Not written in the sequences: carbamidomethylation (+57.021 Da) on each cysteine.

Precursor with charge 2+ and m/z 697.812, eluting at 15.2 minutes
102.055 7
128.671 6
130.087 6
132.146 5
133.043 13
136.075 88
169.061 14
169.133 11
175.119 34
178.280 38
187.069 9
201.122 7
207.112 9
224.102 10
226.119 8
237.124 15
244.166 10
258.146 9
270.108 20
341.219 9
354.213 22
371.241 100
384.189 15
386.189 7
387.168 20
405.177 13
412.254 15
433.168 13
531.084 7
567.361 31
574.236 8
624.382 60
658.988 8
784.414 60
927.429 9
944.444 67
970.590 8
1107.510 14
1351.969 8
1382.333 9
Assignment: EGTYCCGPVPVR, almost certain
PTMs: only the fixed ones
Elemental formula: C58H91N17O19S2
Theoretical neutral mass: 1393.6119 Da
Backbone bonds with an ion: 8 of 11
Protein: Protein-glutamine gamma-glutamyltransferase 2 (TGM2, P21980)
Location: 366-377
Annotation:
mz,ion
102.055,a1
133.043,C(cam) immonium
136.075,Y immonium
169.061,b2-18
175.119,y1
187.069,b2
270.108,b3-18
354.213,y3-17
371.241,y3
433.168,b4-18
567.361,y5
624.382,y6
784.414,y7
944.444,y8
1107.510,y9

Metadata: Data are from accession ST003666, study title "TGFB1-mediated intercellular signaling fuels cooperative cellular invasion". Sample origin: Homo sapiens. Peptides were generated by digestion with trypsin. Spectra were acquired by HCD fragmentation; the instrument was Thermo Orbitrap Fusion Lumos Tribrid.